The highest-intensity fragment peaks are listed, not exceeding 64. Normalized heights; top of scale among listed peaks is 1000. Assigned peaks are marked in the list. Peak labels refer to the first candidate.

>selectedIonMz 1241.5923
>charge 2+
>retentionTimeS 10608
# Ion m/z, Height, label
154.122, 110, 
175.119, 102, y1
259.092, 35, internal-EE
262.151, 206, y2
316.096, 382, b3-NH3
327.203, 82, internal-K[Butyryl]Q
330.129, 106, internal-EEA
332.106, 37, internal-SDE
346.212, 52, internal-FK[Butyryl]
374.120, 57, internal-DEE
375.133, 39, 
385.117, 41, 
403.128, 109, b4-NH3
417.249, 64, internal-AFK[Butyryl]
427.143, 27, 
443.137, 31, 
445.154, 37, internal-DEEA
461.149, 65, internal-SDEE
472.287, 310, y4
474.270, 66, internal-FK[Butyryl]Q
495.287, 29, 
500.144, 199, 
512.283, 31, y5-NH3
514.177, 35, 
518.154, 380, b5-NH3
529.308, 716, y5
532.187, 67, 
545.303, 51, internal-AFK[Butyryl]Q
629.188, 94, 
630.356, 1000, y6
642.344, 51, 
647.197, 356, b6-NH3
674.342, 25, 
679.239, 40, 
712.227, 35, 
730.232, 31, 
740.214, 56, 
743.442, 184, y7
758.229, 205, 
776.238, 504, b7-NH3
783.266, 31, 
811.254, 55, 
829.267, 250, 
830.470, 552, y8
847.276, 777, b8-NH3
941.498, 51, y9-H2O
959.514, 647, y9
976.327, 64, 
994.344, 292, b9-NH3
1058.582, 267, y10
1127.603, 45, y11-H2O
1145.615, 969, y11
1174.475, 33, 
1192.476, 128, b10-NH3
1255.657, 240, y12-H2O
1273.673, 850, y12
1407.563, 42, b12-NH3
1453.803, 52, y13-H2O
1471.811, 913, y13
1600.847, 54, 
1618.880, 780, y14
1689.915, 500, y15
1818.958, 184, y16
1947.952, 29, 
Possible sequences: {"QGM[Oxidation]SDEEAFK[Butyryl]QSVESITGPISR": "90%"}
Monoisotopic mass: 2481.1693 Da
Precursor mass error: +0.3 ppm
Backbone bonds with an ion: 15 of 21
Protein match: Acetohydroxy-acid reductoisomerase (CHLRE_10g434750v5, A8IAT4)
Protein's organism: Chlamydomonas reinhardtii
Order taken from the database: Q1-E6, P19-I20

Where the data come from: Sample organism: Chlamydomonas reinhardtii. Digested with trypsin. The mass spectrometer used for acquisition was Q Exactive HF.